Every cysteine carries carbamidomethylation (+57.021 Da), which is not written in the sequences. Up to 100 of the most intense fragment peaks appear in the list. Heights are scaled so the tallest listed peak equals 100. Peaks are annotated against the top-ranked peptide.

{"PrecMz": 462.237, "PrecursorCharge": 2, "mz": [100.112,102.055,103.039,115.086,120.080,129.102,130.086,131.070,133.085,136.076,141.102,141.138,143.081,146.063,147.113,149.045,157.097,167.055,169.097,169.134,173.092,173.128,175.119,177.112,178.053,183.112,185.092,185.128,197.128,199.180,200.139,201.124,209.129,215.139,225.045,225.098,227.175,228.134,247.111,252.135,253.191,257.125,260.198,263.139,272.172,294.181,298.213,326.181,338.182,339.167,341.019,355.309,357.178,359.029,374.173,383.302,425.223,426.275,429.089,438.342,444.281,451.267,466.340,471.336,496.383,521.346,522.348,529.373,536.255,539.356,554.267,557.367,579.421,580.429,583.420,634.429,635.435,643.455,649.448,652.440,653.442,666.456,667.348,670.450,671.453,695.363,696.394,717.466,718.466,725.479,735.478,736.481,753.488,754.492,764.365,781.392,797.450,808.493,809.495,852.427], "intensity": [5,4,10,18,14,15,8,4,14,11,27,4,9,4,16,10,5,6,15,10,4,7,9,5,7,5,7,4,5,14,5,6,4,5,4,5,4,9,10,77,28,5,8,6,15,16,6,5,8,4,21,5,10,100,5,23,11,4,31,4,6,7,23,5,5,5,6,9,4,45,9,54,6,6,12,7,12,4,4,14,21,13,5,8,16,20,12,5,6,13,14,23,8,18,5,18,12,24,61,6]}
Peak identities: 102.055 imm E, 115.086 a2+, 120.080 imm F, 129.102 y1-H2O+, 130.086 y1-NH3+, 143.081 b2+, 147.113 y1+, 257.125 b3+, 294.181 y2+, 425.223 y3+, 536.255 y4-H2O+, 554.267 y4+, 667.348 y5+, 764.365 y6-NH3+, 781.392 y6+, 852.427 y7+
Top hit: AANLEMFK
P(correct): 90%
Also possible: -
PTMs: none; Calculated monoisotopic mass: 922.4582 Da; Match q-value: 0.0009; Species: Mus musculus; Measured neutral mass: 922.459 Da

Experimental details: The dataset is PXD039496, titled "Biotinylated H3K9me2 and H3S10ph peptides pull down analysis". Species sampled: Mus musculus. Sample details: strain: EGFP-SSC cell line; material: spermatogonial stem cell lysate; treatment: H3S10ph peptide bait; time: 48 h differentiation co-culture; extract: biotin-streptavidin peptide pull-down, on-bead digest. The digestion used trypsin. Instrument | Orbitrap Fusion Lumos. Where isotope peaks gave a fragment's charge, it was converted to its singly charged m/z.